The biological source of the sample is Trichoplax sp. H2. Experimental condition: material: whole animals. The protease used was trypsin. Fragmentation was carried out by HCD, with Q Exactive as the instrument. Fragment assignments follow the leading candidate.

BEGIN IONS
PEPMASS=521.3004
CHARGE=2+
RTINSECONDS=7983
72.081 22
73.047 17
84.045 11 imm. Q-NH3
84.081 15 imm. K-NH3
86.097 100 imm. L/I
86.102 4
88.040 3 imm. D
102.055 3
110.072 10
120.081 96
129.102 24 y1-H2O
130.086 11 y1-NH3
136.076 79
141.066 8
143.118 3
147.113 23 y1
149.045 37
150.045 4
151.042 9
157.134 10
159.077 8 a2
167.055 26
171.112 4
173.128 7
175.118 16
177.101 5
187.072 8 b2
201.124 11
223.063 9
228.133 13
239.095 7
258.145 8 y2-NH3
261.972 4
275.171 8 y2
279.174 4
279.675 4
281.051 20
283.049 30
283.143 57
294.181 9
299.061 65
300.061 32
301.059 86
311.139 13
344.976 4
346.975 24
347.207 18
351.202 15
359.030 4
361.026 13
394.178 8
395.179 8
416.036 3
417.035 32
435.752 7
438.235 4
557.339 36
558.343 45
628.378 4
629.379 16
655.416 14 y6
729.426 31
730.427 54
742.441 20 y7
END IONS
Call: ADLSGPLIQK
How sure: very high
Mass error: -0.3 ppm; Cleavages seen: 5 of 9; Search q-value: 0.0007; From protein: MAM domain-containing protein (TRIADDRAFT_59475, B3S5U1); Residues: 2369-2378; Measured neutral mass: 1040.586 Da